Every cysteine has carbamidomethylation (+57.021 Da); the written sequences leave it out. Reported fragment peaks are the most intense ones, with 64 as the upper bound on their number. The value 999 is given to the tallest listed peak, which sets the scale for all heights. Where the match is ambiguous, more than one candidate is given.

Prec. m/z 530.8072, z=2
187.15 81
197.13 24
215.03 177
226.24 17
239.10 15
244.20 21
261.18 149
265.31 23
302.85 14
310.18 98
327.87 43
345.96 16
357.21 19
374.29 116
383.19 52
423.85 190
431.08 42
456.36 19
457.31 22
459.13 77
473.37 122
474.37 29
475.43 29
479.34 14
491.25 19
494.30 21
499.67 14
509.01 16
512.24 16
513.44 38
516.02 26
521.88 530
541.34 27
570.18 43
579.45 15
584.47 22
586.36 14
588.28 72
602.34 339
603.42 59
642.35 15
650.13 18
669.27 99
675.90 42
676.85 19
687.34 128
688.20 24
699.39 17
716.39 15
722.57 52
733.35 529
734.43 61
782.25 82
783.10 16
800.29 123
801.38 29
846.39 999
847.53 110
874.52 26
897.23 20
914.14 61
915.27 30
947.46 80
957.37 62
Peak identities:
261.18	y2
374.29	y3
473.37	y4
602.34	y5
733.35	y6
846.39	y7
423.85	y7^2+
947.46	y8
215.03	b2
459.13	b4
588.28	b5
687.34	b6
800.29	b7
244.20	y2-NH3
197.13	b2-H2O
310.18	b3-H2O
570.18	b5-H2O
669.27	b6-H2O
782.25	b7-H2O
187.15	a2
521.88	precursor-H2O^2+
603.42	y5 isotope
688.20	b6 isotope
734.43	y6 isotope
783.10	b7-H2O isotope
801.38	b7 isotope
847.53	y7 isotope
Proposed peptides:
  LTLMEVINK: 0.99
Elemental formula: C47H85N11O14S | Monoisotopic mass: 1059.5998 Da | Backbone bonds with an ion: 7 of 8 | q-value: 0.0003 | Observed mass: 1059.600 Da | Order not fixed by the main ion series: N8-K9

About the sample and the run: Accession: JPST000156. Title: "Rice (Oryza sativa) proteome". Sample organism: Oryza sativa. Experimental condition: material: undifferentiated cultured cells; extract: tryptic digest. Digest: trypsin. Analysis was carried out on LTQ Orbitrap. MS2 resolution: low (0.5 m/z tolerance).